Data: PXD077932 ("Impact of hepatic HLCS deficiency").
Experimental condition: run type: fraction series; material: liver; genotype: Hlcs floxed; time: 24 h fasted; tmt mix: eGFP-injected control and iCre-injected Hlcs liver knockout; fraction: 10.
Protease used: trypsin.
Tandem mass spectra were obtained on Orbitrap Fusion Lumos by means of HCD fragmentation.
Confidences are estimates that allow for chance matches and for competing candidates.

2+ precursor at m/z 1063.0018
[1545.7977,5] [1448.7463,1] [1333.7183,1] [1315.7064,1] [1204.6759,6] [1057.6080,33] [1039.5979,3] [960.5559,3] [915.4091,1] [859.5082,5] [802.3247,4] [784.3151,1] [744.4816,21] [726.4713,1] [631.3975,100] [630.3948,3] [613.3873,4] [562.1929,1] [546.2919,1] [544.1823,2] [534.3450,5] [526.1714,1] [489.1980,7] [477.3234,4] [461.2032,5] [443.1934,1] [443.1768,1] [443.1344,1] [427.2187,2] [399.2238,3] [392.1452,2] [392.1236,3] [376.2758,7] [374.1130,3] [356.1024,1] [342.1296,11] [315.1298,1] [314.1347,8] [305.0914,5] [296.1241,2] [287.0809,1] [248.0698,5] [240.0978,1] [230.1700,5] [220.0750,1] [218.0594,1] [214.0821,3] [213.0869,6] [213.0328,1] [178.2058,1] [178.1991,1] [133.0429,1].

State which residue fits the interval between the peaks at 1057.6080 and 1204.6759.
The distance between the peaks is 147.0679, which fits the residue mass of phenylalanine (F), 147.0684.

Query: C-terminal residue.
K = lysine.

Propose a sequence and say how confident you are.
SC(cam)GSSTPDEFPTDIPGTK(tmt) (0.99)

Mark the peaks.
631.3975 is y4, 1057.6080 is y8, 744.4816 is y5, 342.1296 is int PDE, 314.1347 is int TPD, 376.2758 is y1, 489.1980 is int PDEF, 1204.6759 is y9, 213.0869 is int PD, 1545.7977 is y12, 248.0698 is b2, 230.1700 is cleaved tag, 305.0914 is b3, 461.2032 is int FPTD, 534.3450 is y3, 859.5082 is y6, 477.3234 is y2, 613.3873 is y4-H2O, 960.5559 is y7, 1039.5979 is y8-H2O, 374.1130 is b4-H2O, 392.1236 is b4, 427.2187 is int PTDI, 296.1241 is int TPD-H2O, 392.1452 is int DEF, 726.4713 is y5-H2O, 1333.7183 is y10, 287.0809 is b3-H2O, 562.1929 is b6-H2O, 218.0594 is int C(cam)G, 443.1768 is int TPDE, 1315.7064 is y10-H2O, 1448.7463 is y11, 133.0429 is imm(C(cam)), 220.0750 is a2

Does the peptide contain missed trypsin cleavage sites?
No.

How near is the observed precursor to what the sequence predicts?
Theory gives m/z 1063.0015; the error is then +0.3 ppm.